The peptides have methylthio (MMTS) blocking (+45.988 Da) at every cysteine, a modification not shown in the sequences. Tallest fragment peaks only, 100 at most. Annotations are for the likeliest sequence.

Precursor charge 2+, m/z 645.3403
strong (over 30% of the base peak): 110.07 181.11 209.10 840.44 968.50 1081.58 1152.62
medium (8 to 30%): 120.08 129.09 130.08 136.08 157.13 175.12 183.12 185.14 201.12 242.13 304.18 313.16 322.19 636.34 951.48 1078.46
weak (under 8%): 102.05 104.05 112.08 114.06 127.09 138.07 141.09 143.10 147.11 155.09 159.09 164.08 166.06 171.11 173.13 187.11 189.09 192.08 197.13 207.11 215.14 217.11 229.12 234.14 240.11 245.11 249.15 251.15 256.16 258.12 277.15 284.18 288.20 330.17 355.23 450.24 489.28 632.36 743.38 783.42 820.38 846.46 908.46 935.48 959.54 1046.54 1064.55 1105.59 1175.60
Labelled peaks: 175.12 y1, 288.20 y2, 489.28 y4, 783.42 y6, 840.44 y7, 968.50 y8, 1081.58 y9, 1152.62 y10, 209.10 b2, 322.19 b3, 450.24 b4, 951.48 y8-NH3, 1064.55 y9-NH3, 304.18 b3-H2O, 181.11 a2, 110.07 immonium H, 120.08 immonium F
Sequence: HALQGFFNSLR - 0.99
Mods: none | Chemical formula: C59H88N18O15 | Calculated mass: 1288.6677 Da | Error: -1.2 ppm | Explained intensity: 61% | Protein: Dehydrogenase/reductase 7 (DHRS7, A0A8V0Z0D4) | Measured neutral mass: 1288.666 Da

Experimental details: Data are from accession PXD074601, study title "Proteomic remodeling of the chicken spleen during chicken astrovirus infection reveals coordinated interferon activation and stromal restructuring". The sample material stems from Gallus gallus. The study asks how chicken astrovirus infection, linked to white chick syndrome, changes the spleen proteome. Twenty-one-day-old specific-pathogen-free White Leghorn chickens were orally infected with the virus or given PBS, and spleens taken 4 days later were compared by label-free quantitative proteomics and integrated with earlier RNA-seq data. Spleen homogenized in SDS buffer, FASP digestion with trypsin/LysC after TCEP reduction and MMTS alkylation; nanoAcquity UPLC RP-18 160 min gradient, Q Exactive, data-dependent top-12 MS/MS, label-free quantification. Conditions of this sample: strain: specific-pathogen-free White Leghorn; material: spleen; time: 4 days post-infection. Protease: trypsin. Spectra were acquired on Q Exactive.